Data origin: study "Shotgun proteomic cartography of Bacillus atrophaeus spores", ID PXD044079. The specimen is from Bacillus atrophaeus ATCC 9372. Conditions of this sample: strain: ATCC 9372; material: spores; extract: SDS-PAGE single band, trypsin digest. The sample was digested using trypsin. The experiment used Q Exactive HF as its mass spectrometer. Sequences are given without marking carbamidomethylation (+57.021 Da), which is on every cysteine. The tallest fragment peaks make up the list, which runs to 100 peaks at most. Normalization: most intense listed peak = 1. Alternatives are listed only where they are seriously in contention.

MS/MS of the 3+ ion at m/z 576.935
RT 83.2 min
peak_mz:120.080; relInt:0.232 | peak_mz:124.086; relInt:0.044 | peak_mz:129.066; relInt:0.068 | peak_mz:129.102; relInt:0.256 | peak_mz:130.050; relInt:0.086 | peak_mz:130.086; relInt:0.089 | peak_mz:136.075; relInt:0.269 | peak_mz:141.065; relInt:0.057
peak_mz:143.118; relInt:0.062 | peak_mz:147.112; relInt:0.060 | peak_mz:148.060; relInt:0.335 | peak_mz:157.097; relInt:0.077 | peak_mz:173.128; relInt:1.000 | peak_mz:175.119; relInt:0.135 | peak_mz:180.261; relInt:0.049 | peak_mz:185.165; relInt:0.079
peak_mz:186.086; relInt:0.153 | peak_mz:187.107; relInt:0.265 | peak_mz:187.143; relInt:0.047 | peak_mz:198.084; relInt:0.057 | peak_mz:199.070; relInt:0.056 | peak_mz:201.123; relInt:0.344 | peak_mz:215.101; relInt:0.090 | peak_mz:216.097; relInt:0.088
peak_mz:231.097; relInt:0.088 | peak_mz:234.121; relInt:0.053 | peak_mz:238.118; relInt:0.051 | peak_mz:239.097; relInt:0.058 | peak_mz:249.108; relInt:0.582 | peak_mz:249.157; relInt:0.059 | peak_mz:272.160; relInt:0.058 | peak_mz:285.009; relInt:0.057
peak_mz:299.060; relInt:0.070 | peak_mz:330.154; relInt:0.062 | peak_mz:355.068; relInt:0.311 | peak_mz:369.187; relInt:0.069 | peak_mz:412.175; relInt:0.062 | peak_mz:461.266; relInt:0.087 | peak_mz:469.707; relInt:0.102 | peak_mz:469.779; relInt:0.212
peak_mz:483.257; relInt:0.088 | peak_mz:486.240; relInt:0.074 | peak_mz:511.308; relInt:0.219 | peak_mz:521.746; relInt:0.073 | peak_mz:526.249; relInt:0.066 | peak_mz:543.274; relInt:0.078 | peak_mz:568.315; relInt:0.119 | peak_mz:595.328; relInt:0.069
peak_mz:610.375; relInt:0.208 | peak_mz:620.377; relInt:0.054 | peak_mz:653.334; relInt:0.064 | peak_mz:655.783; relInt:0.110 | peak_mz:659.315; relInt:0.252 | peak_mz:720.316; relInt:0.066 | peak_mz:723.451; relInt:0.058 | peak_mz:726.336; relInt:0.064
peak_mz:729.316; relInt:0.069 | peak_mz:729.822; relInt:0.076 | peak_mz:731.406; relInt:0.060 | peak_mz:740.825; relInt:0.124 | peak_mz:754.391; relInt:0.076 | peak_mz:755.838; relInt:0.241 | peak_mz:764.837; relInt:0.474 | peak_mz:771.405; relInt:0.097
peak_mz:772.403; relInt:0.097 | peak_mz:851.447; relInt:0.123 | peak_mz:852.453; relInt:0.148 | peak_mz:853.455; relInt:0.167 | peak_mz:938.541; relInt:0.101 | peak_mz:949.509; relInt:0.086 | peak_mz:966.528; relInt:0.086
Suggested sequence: TVAFAVSDGALPSNEGR with a calcium ion in place of two protons (+37.947 Da) (unlocalised)
Confidence: 40%
Alternative assignments: another sequence or form, 60%
Neutral mass: 1727.783 Da
Ion assignments: 120.080 [Imm-F]; 173.128 [a2+]; 175.119 [y1+]; 201.123 [b2+]; 238.118 [y4++]; 272.160 [b3+]; 330.154 [y6++]; 655.783 [y13++]; 659.315 [y6+]; 720.316 [y14-H2O++]; 729.316 [y14++]; 729.822 [y14++ M+1]; 754.391 [y7-H2O+]; 755.838 [y15-H2O++]; 764.837 [y15++]; 772.403 [y7+]